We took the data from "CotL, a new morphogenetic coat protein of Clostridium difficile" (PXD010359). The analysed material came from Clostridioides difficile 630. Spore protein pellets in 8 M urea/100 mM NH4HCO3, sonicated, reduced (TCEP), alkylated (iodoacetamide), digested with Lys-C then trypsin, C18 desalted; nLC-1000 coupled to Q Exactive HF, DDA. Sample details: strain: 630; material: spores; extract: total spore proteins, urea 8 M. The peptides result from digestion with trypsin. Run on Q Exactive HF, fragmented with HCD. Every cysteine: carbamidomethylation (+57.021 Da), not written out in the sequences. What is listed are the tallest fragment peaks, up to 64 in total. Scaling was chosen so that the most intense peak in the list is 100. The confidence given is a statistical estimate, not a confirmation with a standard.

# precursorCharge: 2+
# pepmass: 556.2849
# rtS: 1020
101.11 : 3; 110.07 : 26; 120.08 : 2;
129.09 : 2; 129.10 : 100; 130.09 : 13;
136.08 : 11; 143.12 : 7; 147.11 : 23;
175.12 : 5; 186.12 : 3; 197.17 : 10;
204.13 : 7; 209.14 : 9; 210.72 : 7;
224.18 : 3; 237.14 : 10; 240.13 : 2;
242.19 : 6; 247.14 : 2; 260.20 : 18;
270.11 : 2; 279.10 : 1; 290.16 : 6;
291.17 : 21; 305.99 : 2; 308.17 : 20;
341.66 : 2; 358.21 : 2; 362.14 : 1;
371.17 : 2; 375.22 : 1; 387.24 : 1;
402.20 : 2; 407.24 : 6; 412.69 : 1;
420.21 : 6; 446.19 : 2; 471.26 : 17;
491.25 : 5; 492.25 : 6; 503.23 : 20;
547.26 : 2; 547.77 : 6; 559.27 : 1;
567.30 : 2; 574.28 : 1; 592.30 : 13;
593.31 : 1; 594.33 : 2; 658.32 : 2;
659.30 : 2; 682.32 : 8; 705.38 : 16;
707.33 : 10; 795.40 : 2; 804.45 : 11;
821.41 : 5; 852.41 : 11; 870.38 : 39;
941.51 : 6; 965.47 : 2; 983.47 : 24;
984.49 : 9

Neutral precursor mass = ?
Take the m/z, subtract 1.00728, multiply what remains by 2, and you get 1110.555 Da.

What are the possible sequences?
KLYDTAESGK (very strong)

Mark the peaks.
a1+ (101.11), y1-H2O+ (129.10), y1-NH3+ (130.09), Y immonium (136.08), y1+ (147.11), y2-H2O+ (186.12), y2+ (204.13), b2-H2O+ (224.18), b2+ (242.19), y3+ (291.17), b3-H2O+ (387.24), y4-H2O+ (402.20), y4+ (420.21), y5+ (491.25), precursor-NH3++ (547.77), y6-H2O+ (574.28), y6+ (592.30), y7+ (707.33), b7+ (821.41), y8+ (870.38), y9+ (983.47)

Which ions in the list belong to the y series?
y1, y2, y3, y4, y5, y6, y7, y8 and y9.

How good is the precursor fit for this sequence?
We calculate m/z 556.2851, so the error is -0.4 ppm.

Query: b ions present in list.
b2 and b7.

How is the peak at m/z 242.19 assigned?
Peak at m/z 242.19, assigned b2+: the first 2 residues (KL), charge 1+.